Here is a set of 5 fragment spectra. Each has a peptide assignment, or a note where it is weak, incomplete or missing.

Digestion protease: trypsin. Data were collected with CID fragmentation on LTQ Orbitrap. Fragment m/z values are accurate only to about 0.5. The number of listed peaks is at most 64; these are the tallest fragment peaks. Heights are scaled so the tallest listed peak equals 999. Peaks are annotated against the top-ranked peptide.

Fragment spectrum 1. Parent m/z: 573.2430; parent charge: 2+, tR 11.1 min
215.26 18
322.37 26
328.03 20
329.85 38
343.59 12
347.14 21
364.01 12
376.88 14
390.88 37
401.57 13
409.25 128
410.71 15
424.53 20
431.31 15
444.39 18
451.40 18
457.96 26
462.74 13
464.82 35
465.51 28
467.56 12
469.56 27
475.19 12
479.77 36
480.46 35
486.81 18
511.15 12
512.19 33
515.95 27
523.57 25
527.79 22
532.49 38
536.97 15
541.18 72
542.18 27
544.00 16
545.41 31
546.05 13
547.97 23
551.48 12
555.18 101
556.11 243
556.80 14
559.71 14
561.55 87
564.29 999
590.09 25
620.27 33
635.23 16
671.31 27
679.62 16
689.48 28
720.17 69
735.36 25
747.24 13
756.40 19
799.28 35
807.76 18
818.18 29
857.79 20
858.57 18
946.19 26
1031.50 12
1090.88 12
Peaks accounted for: 347.14: b3; 409.25: y3; 556.11: y4; 564.29: precursor-H2O++; 590.09: b5; 671.31: y5; 720.17: b6-NH3; 799.28: y6; 946.19: y7
Assignment: QAM(ox)QDFSM(ox)R
Probability: 99%
PTMs: oxidation on M3 and oxidation on M8; Bonds covered: 5 of 8; Order taken from the database: Q1-A2, S7-R9

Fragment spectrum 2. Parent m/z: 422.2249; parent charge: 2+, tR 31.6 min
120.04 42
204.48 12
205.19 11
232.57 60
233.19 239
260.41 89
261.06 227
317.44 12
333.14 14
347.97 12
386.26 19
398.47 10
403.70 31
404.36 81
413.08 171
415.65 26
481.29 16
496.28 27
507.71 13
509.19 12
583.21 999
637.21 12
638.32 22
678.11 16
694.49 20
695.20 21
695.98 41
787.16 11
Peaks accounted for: 120.04: a1; 233.19: a2; 261.06: b2; 413.08: precursor-H2O++; 583.21: y5
Assignment: M(ox)LELGHK
Probability: 70%
Other possibilities: another sequence or form 30%

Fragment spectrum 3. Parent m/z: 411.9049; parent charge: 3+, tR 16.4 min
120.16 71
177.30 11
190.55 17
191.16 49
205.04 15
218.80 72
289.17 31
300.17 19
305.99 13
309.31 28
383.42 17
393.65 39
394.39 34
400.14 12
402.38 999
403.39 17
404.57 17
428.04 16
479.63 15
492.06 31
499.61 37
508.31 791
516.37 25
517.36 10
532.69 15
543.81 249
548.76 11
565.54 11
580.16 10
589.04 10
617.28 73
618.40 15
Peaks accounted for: 499.61: y10-H2O++; 508.31: y10++; 543.81: y11++
Assignment: FAGQQLSVKGAK
Probability: 99%
PTMs: none; Bonds covered: 2 of 11; Order taken from the database: G3-K12

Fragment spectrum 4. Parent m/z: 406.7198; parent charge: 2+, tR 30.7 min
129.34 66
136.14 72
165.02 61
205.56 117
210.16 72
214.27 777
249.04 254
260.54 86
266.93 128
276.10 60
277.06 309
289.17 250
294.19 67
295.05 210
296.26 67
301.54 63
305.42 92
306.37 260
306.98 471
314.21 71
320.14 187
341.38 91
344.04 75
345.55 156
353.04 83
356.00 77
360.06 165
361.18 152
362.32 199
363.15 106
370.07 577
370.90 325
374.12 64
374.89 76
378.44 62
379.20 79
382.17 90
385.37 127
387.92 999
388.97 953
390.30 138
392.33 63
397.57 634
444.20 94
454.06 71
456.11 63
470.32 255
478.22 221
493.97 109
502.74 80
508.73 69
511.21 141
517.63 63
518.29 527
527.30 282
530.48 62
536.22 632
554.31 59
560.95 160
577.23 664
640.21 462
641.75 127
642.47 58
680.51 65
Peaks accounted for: 249.04: a2; 276.10: y2-H2O; 277.06: b2; 294.19: y2; 397.57: precursor-H2O++; 536.22: y5
Assignment: EFGGKFK
Probability: 50%
Other possibilities: another sequence or form 50%

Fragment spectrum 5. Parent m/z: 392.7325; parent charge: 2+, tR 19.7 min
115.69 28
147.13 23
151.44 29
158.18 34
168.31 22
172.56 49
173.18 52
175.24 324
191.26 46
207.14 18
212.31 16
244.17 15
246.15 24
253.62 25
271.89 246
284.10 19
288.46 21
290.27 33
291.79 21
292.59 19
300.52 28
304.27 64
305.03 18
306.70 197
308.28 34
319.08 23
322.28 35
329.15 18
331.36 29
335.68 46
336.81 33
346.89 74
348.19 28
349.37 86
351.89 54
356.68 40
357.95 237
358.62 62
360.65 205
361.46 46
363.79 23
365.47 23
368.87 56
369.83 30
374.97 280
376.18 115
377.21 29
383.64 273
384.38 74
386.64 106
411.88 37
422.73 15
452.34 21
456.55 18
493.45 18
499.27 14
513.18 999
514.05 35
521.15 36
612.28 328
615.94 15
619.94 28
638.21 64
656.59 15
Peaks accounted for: 147.13: y1; 246.15: y2; 271.89: b3; 306.70: y6++; 383.64: precursor-H2O++; 513.18: y5; 514.05: y5 13C; 521.15: b6-H2O; 612.28: y6; 638.21: b7
Assignment: GDVPGLVK
Probability: 75%
Other possibilities: another sequence or form 25%